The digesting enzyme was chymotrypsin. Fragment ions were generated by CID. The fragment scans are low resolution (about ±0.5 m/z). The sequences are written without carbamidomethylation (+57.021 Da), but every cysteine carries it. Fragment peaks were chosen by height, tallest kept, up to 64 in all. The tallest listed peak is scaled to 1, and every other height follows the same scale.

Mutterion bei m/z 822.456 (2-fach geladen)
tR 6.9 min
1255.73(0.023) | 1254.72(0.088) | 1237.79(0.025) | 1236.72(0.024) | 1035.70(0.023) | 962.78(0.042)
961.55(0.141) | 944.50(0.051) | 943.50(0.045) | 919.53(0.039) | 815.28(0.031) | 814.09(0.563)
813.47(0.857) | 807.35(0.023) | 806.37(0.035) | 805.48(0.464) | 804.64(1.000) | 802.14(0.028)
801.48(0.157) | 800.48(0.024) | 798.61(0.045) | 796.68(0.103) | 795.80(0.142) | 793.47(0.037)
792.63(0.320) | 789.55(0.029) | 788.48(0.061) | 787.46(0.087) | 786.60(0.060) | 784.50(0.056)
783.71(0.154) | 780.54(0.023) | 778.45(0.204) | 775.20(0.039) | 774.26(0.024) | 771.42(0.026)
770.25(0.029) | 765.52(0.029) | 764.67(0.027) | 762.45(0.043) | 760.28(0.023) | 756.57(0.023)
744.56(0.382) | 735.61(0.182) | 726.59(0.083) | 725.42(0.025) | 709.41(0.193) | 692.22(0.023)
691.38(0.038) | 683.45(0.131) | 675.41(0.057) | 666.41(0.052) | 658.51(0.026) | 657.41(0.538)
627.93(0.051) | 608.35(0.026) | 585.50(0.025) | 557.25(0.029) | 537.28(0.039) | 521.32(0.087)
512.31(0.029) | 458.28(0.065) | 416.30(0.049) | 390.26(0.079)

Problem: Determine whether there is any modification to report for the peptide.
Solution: No, nothing to report.

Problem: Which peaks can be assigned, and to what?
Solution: 390.26 (y3 +QSR), 961.55 (y8), 744.56 (y12^2+), 683.45 (b5), 1254.72 (b10), 943.50 (y8-H2O), 944.50 (y8-NH3), 657.41 (y11-H2O^2+), 1035.70 (b8-NH3), 1236.72 (b10-H2O), 1237.79 (b10-NH3), 726.59 (b12-H2O^2+), 735.61 (b12^2+ or y12-H2O^2+), 813.47 (p-H2O^2+), 1255.73 (b10 iso1)

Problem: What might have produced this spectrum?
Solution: RRRVDQLKSDQSR
Probability: 0.99
Alternatives: none close

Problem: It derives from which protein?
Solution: Keratin, type II cytoskeletal 1 (KRT1, P04264), residues 239 to 251.